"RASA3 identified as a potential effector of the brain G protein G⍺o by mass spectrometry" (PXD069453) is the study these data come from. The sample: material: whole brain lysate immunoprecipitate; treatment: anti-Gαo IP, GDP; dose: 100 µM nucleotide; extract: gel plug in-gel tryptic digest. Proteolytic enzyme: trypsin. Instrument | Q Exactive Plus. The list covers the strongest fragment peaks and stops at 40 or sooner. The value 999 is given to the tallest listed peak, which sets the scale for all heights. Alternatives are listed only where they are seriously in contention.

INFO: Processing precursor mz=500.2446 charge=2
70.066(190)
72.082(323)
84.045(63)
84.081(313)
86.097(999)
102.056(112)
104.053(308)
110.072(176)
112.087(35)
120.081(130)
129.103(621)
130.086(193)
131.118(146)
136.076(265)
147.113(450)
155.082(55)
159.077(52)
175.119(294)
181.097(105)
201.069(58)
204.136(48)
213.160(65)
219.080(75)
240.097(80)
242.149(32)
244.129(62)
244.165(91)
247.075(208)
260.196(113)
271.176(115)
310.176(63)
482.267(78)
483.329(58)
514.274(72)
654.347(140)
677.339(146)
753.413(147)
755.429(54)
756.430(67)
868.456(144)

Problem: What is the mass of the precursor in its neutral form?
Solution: Applying (m/z − 1.00728) × 2 yields 998.475 Da.

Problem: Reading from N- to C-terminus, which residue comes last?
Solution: Lysine (K)

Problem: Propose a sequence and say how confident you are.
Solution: MDVTDKYK [near certain]

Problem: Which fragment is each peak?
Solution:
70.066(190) [?]
72.082(323) [imm V]
84.045(63) [?]
84.081(313) [imm K-NH3]
86.097(999) [?]
102.056(112) [?]
104.053(308) [imm M]
110.072(176) [?]
112.087(35) [?]
120.081(130) [?]
129.103(621) [y1-H2O+]
130.086(193) [y1-NH3+]
131.118(146) [?]
136.076(265) [imm Y]
147.113(450) [y1+]
155.082(55) [?]
159.077(52) [?]
175.119(294) [?]
181.097(105) [?]
201.069(58) [?]
204.136(48) [?]
213.160(65) [?]
219.080(75) [a2+]
240.097(80) [?]
242.149(32) [?]
244.129(62) [?]
244.165(91) [?]
247.075(208) [b2+]
260.196(113) [?]
271.176(115) [?]
310.176(63) [y2+]
482.267(78) [?]
483.329(58) [?]
514.274(72) [?]
654.347(140) [y5+]
677.339(146) [?]
753.413(147) [y6+]
755.429(54) [?]
756.430(67) [?]
868.456(144) [?]

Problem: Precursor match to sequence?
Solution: We calculate m/z 500.2444, so the error is +0.4 ppm.

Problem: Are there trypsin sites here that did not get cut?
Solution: The enzyme failed to cut after K6, giving a count of 1.

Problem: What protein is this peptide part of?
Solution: Protein-glutamine gamma-glutamyltransferase E (Tgm3, Q08189), residues 434 to 441.

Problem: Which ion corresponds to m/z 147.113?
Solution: m/z 147.113 corresponds to y1+, i.e. the last residue (K), charge 1+.